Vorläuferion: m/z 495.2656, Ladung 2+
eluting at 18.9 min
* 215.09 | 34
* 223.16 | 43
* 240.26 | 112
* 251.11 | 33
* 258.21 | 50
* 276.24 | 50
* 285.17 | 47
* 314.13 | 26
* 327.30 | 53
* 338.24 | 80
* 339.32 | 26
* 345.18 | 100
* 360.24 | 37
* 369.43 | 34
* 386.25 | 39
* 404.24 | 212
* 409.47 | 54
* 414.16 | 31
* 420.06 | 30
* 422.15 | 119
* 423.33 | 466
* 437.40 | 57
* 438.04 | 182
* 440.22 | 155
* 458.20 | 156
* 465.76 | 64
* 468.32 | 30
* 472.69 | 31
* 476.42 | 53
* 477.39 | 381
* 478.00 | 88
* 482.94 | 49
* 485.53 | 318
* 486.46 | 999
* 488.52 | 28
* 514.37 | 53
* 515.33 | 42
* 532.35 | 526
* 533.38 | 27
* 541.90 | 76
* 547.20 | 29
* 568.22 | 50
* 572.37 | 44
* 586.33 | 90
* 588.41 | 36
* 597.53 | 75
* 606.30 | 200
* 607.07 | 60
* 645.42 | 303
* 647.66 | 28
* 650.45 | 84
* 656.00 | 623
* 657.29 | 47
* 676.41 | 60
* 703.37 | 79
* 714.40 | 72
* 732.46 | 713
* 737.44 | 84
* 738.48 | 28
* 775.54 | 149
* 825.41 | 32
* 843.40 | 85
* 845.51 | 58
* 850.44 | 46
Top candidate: GSLSIQQEK [very strong]
Modified residues: none
Calculated mass: 988.5189 Da
Precursor error: -2.3 ppm
Intensity explained: 52%
Backbone bonds with an ion: 7 of 8
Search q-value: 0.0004
Residues whose order the peaks leave open: G1-S2
Assignments: 240.26 is b3-H2O+, 276.24 is y2+, 345.18 is b4+, 386.25 is y3-H2O+, 404.24 is y3+, 423.33 is y7++, 440.22 is b5-H2O+, 458.20 is b5+, 486.46 is precursor-H2O++, 514.37 is y4-H2O+, 532.35 is y4+, 533.38 is y4+ isotope, 586.33 is b6+, 645.42 is y5+, 732.46 is y6+, 825.41 is b8-H2O+, 843.40 is b8+, 845.51 is y7+

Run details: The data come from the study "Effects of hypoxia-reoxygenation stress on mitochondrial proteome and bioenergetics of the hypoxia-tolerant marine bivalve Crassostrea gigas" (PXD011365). Organism(s): Magallana gigas. The sample: material: gill mitochondria. Digestion of the proteins employed trypsin. Dissociation method: CID. MS2 resolution: low (0.5 m/z tolerance).